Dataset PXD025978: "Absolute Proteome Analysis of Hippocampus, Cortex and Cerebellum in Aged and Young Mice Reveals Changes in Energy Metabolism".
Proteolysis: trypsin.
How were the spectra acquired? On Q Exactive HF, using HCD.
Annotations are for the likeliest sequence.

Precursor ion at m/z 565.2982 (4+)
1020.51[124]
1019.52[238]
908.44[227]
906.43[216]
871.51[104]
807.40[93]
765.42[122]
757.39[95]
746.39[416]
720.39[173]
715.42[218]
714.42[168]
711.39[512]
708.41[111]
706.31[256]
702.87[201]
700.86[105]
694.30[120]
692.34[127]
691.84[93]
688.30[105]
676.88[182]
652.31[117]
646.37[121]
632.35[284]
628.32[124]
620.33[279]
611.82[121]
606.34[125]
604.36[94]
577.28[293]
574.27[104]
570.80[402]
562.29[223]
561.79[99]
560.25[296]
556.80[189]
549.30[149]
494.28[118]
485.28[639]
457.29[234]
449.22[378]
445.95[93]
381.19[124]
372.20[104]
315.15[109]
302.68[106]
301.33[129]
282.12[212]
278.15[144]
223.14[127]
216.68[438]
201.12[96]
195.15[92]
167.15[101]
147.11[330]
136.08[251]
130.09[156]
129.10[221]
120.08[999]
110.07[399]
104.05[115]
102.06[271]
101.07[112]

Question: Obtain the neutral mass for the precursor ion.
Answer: 2257.164 Da, where the mass equals 4 times (m/z − 1.00728).

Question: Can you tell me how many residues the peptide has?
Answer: Length: 21 residues.

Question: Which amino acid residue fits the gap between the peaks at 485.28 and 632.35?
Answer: The peaks are 147.07 apart, matching phenylalanine (F) with residue mass 147.07.

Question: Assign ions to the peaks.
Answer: 147.11 (y(1) +K) | 278.15 (y(2) +M) | 449.22 (y(4) +GN) | 577.28 (y(5) +Q) | 906.43 (y(8) +SLE) | 1019.52 (y(9) +L) | 372.20 (b(4)) | 485.28 (b(5) +I) | 632.35 (b(6) +F) | 746.39 (b(7) +N) | 570.80 (b(11)^2) | 620.33 (b(12)^2 +V) | 676.88 (b(13)^2 +L) | 720.39 (b(14)^2 +S) | 129.10 (y(1)-H2O) | 130.09 (y(1)-NH3) | 560.25 (y(5)-NH3) | 691.84 (y(13)-NH3^2) | 561.79 (b(11)-H2O^2) | 562.29 (b(11)-NH3^2) | 611.82 (b(12)-NH3^2) | 711.39 (b(14)-H2O^2) | 457.29 (a(5)) | 604.36 (a(6)) | 201.12 (internal SI) | 282.12 (internal GSH) | 381.19 (internal GSHV) | 101.07 (imm(Q)) | 102.06 (imm(E)) | 104.05 (imm(M)) | 110.07 (imm(H)) | 120.08 (imm(F)) | 692.34 (y(13)-NH3^2+i)

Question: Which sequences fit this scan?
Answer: ARGSIFNLGSHVLSLEQGNMK (almost certain)

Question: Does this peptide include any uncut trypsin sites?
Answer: The peptide has 1, after R2.